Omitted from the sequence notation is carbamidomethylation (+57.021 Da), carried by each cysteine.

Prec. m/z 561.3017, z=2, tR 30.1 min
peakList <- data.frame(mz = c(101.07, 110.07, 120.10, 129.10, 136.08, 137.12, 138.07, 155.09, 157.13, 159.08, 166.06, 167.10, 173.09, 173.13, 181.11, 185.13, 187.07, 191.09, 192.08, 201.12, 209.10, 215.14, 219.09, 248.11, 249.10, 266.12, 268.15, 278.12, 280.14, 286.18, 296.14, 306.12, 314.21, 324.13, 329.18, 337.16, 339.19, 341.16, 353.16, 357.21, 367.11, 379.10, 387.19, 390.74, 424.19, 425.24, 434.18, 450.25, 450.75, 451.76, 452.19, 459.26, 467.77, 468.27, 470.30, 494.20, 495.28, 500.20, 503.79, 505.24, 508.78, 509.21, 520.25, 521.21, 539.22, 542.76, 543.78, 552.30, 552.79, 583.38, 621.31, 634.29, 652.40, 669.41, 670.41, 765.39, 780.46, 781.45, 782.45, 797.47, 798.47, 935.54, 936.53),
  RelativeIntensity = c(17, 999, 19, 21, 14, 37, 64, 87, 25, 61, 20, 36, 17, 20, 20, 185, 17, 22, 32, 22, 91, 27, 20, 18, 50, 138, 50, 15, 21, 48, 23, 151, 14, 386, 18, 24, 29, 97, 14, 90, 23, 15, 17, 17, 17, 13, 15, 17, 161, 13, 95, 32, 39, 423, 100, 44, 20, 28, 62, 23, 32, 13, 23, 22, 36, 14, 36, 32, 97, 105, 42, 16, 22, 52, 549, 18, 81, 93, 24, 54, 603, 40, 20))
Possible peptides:
  DAHQSLLATR(+10.01) (confidence 99%)
Elemental formula: C40[13C]6H78N12[15N]4O16
Theoretical neutral mass: 1120.5864 Da
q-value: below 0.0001
Neutral mass: 1120.589 Da
Assignments: [(101.07, "imm. Q"), (110.07, "imm. H"), (159.08, "a2"), (173.09, "int. AT"), (173.13, "int. SL-CO"), (181.11, "int. AH-CO"), (185.13, "y1"), (187.07, "b2"), (201.12, "int. SL"), (209.10, "int. AH"), (266.12, "int. HQ"), (286.18, "y2"), (296.14, "a3"), (306.12, "b3-H2O"), (314.21, "int. SLL"), (324.13, "b3"), (329.18, "int. QSL"), (337.16, "int. AHQ"), (353.16, "int. HQS"), (357.21, "y3"), (390.74, "y7-H2O(2+)"), (424.19, "a4"), (434.18, "b4-H2O"), (452.19, "b4"), (459.26, "y8-H2O(2+)"), (468.27, "y8(2+)"), (470.30, "y4"), (495.28, "y9-NH3(2+)"), (503.79, "y9(2+)"), (521.21, "b5-H2O"), (539.22, "b5"), (552.30, "p-H2O(2+)"), (552.79, "p-NH3(2+)"), (583.38, "y5"), (634.29, "b6-H2O"), (652.40, "y6-H2O"), (670.41, "y6"), (765.39, "b7"), (780.46, "y7-H2O"), (781.45, "y7-NH3"), (798.47, "y7"), (935.54, "y8")]

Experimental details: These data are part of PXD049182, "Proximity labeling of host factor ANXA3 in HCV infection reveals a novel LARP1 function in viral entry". enzyme=trypsin. The peptide ions were fragmented by HCD; the mass spectrometer was Q Exactive.